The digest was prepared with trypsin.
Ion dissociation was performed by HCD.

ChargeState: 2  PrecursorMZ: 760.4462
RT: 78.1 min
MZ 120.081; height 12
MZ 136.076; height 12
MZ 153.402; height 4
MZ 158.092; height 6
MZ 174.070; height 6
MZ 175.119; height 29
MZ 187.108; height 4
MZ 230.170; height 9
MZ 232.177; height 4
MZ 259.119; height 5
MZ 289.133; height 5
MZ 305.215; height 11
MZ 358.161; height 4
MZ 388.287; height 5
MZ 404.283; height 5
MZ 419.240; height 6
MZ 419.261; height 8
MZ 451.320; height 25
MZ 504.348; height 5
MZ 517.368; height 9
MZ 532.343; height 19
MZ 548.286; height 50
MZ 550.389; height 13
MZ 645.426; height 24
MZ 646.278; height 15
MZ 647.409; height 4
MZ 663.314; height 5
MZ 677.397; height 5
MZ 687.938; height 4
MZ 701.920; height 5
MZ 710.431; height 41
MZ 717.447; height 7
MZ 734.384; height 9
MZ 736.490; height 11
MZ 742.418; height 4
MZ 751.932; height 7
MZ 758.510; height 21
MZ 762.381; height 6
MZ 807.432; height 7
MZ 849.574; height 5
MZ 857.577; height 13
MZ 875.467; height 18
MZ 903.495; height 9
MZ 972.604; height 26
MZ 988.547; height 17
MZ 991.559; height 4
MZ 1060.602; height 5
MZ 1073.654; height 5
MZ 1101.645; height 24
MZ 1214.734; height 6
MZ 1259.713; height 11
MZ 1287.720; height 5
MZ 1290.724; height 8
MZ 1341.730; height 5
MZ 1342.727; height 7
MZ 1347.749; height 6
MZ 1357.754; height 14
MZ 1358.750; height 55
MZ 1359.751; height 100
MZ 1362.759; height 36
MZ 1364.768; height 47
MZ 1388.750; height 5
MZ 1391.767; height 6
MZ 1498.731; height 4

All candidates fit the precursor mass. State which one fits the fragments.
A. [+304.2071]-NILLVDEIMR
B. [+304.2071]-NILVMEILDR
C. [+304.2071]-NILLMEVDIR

Which one? A, [+304.2071]-NILLVDEIMR. Ion matches (b and y): 15 for A, 7 for B and 9 for C.

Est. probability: 99%
Peak labels:
158.092 → y1-NH3
175.119 → y1
289.133 → y2-NH3
305.215 → cleaved tag
358.161 → internal DEI
419.240 → y3
419.261 → b1
504.348 → a2
532.343 → b2
548.286 → y4
645.426 → b3
663.314 → y5
751.932 → precursor-NH3++
758.510 → b4
762.381 → y6
857.577 → b5
875.467 → y7
972.604 → b6
988.547 → y8
1073.654 → a7
1101.645 → b7
1214.734 → b8